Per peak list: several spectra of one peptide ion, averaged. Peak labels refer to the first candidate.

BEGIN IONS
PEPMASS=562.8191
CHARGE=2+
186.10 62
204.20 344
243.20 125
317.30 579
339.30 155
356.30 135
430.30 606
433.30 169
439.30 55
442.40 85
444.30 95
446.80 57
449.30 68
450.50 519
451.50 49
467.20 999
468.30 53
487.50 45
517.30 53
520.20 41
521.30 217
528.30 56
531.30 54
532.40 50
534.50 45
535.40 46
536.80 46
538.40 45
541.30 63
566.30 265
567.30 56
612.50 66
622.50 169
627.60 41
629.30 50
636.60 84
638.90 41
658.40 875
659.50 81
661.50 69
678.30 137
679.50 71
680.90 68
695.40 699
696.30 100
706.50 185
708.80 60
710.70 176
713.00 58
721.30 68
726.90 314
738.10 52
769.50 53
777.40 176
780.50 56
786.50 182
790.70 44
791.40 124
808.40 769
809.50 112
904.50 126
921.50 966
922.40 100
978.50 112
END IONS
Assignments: 186.10 (y2-H2O) | 204.20 (y2) | 317.30 (y3) | 339.30 (b3) | 430.30 (y4) | 439.30 (a4) | 449.30 (b4-H2O) | 467.20 (b4) | 468.30 (b4 13C) | 538.40 (a5) | 541.30 (y5-H2O) | 566.30 (b5) | 567.30 (b5 13C) | 658.40 (y6) | 659.50 (y6 13C) | 678.30 (b6-NH3) | 695.40 (b6) | 696.30 (b6 13C) | 769.50 (y7-NH3) | 780.50 (a7) | 786.50 (y7) | 791.40 (b7-NH3) | 808.40 (b7) | 809.50 (b7 13C) | 904.50 (b8-NH3) | 921.50 (b8) | 922.40 (b8 13C) | 978.50 (b9)
Candidate: Q[Gln->pyro-Glu]LNQVEILGK [99%]
Modified residues: cyclisation to pyroglutamate on Q1 | Elemental formula: C50H85N13O16 | Calculated mass: 1123.6237 Da | Explained intensity: 68% | Bond coverage: 7 of 9 | Taxon: Escherichia coli | Residues whose order the peaks leave open: Q1-N3

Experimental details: Organism of origin: Escherichia coli. Fragmentation mode: CID. Low-resolution MS/MS; allow 0.5 m/z on fragment masses.